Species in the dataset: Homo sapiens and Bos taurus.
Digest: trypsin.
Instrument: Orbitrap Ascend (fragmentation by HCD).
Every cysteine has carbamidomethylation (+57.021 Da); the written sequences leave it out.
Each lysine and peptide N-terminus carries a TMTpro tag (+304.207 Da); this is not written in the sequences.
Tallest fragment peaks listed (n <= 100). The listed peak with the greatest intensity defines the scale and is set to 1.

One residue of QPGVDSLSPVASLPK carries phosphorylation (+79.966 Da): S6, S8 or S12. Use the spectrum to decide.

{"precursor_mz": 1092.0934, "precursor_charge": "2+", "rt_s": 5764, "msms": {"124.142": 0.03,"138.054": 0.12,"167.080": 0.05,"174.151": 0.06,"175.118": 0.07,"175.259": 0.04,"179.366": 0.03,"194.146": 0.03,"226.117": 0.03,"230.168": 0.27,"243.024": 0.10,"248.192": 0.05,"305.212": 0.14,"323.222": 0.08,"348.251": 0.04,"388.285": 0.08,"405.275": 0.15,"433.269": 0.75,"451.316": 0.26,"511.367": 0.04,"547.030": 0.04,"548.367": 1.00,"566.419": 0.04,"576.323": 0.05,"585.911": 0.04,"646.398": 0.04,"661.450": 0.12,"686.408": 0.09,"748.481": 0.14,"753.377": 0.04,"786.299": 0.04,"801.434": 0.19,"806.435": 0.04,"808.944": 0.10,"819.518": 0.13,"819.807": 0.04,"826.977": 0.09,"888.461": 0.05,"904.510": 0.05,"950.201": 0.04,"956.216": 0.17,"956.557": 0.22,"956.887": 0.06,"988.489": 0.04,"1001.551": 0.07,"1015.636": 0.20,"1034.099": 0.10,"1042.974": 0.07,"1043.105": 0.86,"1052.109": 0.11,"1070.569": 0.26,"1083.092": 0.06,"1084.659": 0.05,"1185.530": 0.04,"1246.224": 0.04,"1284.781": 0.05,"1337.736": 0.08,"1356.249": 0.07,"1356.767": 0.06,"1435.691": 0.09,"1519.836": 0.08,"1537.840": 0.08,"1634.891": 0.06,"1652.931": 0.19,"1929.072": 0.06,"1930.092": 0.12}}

The modification is assigned to S8: QPGVDSLS(+79.97)PVASLPK. The fragment evidence, b6 at 888.461 and b7 at 1001.551, agrees with S8 but not with S6. Take y4 at 748.481, y5 at 819.518 and y7 at 1015.636: this evidence fits S8 and not S12.

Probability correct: 99%
What each peak is:
mz,ion
548.367,y2
1043.105,prec-H3PO4^2+
433.269,b1
1070.569,b8-H3PO4
451.316,y1
1015.636,y7
801.434,b5
1652.931,y14-H3PO4
405.275,a1
305.212,whole tag
748.481,y4
819.518,y5
661.450,y3
826.977,y14-H3PO4^2+
1435.691,b11
686.408,b4
1537.840,b13-H3PO4
1337.736,b11-H3PO4
1001.551,b7
1634.891,b14-H3PO4
1083.092,prec-H2O^2+
1084.659,y8-H3PO4
888.461,b6
1284.781,y10-H3PO4